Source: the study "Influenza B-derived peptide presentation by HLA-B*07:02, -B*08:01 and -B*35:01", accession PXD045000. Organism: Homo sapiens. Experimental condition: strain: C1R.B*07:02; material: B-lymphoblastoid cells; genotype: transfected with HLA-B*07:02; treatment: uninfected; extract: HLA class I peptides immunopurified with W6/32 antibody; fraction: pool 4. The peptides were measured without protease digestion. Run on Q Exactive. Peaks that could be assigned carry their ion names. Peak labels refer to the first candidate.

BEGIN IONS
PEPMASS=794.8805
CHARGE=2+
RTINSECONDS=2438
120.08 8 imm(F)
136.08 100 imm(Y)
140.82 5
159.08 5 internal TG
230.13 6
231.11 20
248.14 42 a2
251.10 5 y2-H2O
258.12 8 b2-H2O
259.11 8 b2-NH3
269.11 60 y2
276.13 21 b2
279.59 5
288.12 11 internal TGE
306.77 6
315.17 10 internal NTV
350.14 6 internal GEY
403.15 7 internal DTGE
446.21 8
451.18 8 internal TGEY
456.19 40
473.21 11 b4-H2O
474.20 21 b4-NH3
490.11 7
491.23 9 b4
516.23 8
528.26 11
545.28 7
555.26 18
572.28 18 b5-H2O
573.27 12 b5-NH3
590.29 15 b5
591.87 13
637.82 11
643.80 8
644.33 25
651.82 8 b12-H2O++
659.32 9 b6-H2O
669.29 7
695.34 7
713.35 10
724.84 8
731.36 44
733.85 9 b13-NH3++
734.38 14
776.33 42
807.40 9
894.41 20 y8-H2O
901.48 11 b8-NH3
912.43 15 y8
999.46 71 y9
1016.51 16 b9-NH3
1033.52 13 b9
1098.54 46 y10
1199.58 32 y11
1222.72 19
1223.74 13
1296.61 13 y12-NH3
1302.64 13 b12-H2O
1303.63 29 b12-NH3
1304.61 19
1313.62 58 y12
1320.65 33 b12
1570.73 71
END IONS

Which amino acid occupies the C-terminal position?
Residue: serine (S).

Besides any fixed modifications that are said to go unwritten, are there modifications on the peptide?
None.

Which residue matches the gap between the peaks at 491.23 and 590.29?
Here the gap is 99.06, a match for valine (V) with its residue mass of 99.07.

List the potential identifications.
QFNTVSKLDTGEYS
Conf.: very high

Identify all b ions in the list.
b2, b4, b5, b9 and b12.

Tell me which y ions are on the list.
y2, y8, y9, y10, y11 and y12.

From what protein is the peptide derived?
Junctional adhesion molecule B (JAM2, P57087), residues 200 to 213.

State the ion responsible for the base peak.
Identity of m/z 136.08: imm(Y) - the immonium ion of tyrosine.